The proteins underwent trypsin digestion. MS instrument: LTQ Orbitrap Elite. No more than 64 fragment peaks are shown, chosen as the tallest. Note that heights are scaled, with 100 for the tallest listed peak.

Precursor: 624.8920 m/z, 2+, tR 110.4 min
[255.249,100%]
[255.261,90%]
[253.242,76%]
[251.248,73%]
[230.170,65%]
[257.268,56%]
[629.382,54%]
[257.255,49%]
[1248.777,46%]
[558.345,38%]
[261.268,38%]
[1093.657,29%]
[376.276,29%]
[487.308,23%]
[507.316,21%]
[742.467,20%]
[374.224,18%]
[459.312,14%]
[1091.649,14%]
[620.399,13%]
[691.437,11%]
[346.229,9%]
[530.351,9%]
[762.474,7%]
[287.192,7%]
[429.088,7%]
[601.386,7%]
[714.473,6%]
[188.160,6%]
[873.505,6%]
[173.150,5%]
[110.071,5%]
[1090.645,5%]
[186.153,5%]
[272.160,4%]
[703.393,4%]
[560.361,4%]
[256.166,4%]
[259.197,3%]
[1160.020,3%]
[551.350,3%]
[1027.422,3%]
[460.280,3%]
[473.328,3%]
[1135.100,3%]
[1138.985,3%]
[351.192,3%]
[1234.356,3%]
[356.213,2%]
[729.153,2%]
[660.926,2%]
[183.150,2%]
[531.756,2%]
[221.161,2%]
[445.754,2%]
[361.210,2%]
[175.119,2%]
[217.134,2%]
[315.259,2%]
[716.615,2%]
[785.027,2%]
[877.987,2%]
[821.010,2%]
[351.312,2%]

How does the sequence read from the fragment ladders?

A precursor at m/z 624.8920 with charge 2+ means a neutral mass of 1247.769 Da.

Beginning at water plus a proton (19.018), read the y ions from the C-terminus:
y1 376.276: +357.258 = K(+229.16)
y2 507.316: +131.040 = M
y3 620.399: +113.083 = L/I
y4 691.437: +71.038 = A
y5 762.474: +71.037 = A
Final y -> MH+: 486.30 = tentatively R + T, after taking off the terminal +229.16, order unknown

b ladder (N-terminus first), start = proton (1.007):
b1 287.192: +286.185 = G with the terminal +229.16
b2 374.224: +87.032 = S
b3 487.308: +113.084 = L/I
b4 558.345: +71.037 = A
b5 629.382: +71.037 = A
b6 742.467: +113.085 = L/I
b7 873.505: +131.038 = M
Taking water and the last b ion from MH+ leaves 357.26 = K(+229.16)

Match = [TMT6plex]-GSLAAIMK[TMT6plex], mass (calc.) = 1247.768 Da. The ladders do not distinguish L from I.

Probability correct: 99%
Assignments:
230.170 tag ion
256.166 internal LAA
259.197 a1
272.160 internal SLA
287.192 b1
356.213 b2-18
374.224 b2
376.276 y1
459.312 a3
487.308 b3
507.316 y2
530.351 a4
558.345 b4
601.386 a5
620.399 y3
629.382 b5
691.437 y4
714.473 a6
742.467 b6
762.474 y5
873.505 b7
1248.777 precursor